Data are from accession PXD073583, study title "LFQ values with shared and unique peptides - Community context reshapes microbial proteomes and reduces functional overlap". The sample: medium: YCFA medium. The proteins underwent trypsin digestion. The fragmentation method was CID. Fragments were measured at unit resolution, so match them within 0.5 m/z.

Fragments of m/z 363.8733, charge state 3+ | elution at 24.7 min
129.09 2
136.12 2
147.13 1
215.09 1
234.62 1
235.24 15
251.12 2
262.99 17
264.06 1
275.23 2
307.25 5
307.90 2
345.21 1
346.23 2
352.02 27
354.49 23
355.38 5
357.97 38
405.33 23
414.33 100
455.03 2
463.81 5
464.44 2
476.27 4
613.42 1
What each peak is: 476.27 -> y4, 307.25 -> y5^2 +H, 414.33 -> y7^2 +TI, 463.81 -> y8^2 +V, 262.99 -> b2 +YV, 405.33 -> y7-18^2, 346.23 -> b3-18, 235.24 -> a2, 357.97 -> p-18^3
Interpretation: YVTIHTVTR
Confidence: 98%
PTMs: none; Chemical formula: C49H80N14O14; Error: +0.2 ppm; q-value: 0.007; From protein: Listeria/Bacterioides repeat-containing protein (SAMN02745229_03511, A0A1M6DFM6); Residues: 924-932; Taxon: Butyrivibrio fibrisolvens